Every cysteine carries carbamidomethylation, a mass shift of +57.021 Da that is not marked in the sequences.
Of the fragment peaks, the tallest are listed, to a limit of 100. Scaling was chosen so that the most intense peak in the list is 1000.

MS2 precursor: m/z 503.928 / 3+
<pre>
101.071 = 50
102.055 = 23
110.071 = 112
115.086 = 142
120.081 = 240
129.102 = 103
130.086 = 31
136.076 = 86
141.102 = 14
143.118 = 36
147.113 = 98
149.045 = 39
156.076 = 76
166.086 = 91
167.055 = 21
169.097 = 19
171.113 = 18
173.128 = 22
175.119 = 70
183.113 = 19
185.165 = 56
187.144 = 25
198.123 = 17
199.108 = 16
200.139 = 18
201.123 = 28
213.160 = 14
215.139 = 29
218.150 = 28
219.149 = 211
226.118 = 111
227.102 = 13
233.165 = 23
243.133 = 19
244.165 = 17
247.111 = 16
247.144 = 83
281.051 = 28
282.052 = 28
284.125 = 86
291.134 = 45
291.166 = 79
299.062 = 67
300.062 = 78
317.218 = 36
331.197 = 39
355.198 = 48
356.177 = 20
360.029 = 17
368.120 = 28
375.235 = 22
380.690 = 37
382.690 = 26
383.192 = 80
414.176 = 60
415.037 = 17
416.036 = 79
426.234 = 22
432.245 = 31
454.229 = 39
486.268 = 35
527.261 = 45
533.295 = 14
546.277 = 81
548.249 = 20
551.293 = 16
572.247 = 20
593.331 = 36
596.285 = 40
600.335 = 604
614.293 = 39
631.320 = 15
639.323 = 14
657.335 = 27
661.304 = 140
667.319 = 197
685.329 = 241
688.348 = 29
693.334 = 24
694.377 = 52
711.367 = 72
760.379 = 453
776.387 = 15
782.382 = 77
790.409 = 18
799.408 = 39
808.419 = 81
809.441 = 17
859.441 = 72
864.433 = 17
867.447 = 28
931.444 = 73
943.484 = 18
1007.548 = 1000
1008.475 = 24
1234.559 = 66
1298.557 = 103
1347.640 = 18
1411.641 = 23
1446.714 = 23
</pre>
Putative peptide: FEHLSAPQPADVAK
Confidence: 99%
Elemental formula: C68H104N18O21; Calculated monoisotopic mass: 1508.7623 Da; Cleavages seen: 10 of 13; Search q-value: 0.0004; Measured neutral mass: 1508.762 Da; Residues the ladder does not order: F1-H3, P9-A10
Matched peaks:
| m/z | ion |
|---|---|
| 600.335 | y6 |
| 685.329 | b6 |
| 120.081 | imm. F |
| 667.319 | b6-H2O |
| 110.071 | imm. H |
| 129.102 | y1-H2O |
| 147.113 | y1 |
| 284.125 | int PAD |
| 808.419 | y8-NH3 |
| 383.192 | int PADV |
| 782.382 | b7 |
| 711.367 | y7-NH3 |
| 414.176 | b3 |
| 101.071 | imm. Q |
| 527.261 | b4 |
| 596.285 | b5-H2O |
| 454.229 | int PADVA |
| 614.293 | b5 |
| 317.218 | y3 |
| 130.086 | y1-NH3 |
| 432.245 | y4 |
| 201.123 | y2-NH3 |
| 218.150 | y2 |
| 657.335 | a6 |
| 382.690 | b7-H2O++ |
| 102.055 | imm. E |
| 200.139 | y2-H2O |

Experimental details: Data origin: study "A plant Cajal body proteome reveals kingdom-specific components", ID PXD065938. Biological source: Nicotiana benthamiana. The peptides come from proteins digested with trypsin. Where isotope peaks gave a fragment's charge, it was converted to its singly charged m/z.